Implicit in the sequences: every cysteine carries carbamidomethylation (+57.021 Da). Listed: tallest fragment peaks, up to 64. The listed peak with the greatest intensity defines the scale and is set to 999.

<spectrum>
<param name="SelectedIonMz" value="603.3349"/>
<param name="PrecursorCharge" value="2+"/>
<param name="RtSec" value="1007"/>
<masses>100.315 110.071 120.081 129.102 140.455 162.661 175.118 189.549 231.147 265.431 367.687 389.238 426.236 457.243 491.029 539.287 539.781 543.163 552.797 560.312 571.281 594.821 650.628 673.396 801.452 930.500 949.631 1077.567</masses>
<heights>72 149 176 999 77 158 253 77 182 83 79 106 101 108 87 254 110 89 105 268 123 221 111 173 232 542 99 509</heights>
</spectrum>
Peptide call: KFEQLKQER
Assignment confidence: high, 99%
Modifications: none; Error: -1.0 ppm; Bond coverage: 6 of 8; Organism: Homo sapiens; Measured neutral mass: 1204.655 Da
Matched peaks:
mz,ion
930.500,y7
1077.567,y8
560.312,y4
539.287,y8^2+
175.118,y1
801.452,y6
594.821,prec-NH3^2+
120.081,Imm-F
673.396,y5
457.243,y7-NH3^2+

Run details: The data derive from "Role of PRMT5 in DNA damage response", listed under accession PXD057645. The origin of the sample is Homo sapiens. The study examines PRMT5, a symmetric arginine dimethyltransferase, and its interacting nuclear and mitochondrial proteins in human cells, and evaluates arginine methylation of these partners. Digestion protease: trypsin. The fragmentation method was HCD, and the measurements were made on Orbitrap Exploris 240.